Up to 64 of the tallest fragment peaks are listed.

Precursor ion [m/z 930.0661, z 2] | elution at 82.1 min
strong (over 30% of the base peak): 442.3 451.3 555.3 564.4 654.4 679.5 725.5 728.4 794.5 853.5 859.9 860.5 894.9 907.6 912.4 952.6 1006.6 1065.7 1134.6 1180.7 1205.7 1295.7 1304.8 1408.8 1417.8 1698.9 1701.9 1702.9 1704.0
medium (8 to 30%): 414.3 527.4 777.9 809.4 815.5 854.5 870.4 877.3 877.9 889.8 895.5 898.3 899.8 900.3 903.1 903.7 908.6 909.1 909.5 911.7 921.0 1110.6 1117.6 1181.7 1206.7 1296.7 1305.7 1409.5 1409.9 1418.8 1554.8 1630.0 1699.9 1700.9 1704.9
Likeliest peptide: (+304.21)-HIVAQVIDDIK(+304.21)
Confidence in the match: 99%
Modified residues: a TMTpro tag on the N-terminus and a TMTpro tag on K11
Molecular formula: C72[13C]14H145N17[15N]4O23
Error: +0.2 ppm
Cleavages seen: 10 of 10
Protein: Large ribosomal subunit protein uL18 (rplR, A0A291QDP9)
Peaks accounted for: 414.3 -> a1, 442.3 -> b1, 451.3 -> y1, 527.4 -> a2, 555.3 -> b2, 564.4 -> y2, 654.4 -> b3, 679.5 -> y3, 725.5 -> b4, 794.5 -> y4, 853.5 -> b5, 854.5 -> b5 iso1, 907.6 -> y5, 908.6 -> y5 iso1, 921.0 -> p-H2O++, 952.6 -> b6, 1006.6 -> y6, 1065.7 -> b7, 1117.6 -> y7-NH3, 1134.6 -> y7, 1180.7 -> b8, 1181.7 -> b8 iso1, 1205.7 -> y8, 1206.7 -> y8 iso1, 1295.7 -> b9, 1296.7 -> b9 iso1, 1304.8 -> y9, 1305.7 -> y9 iso1, 1408.8 -> b10, 1417.8 -> y10, 1418.8 -> y10 iso1

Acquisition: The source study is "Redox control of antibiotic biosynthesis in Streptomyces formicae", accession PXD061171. The sample derives from Streptomyces formicae. Conditions of this sample: material: whole-cell biomass; medium: SFM agar; time: 5 days growth. enzyme=trypsin. Instrument used: Orbitrap Eclipse. Fragmentation used: CID. Fragment tolerance: 0.5 m/z.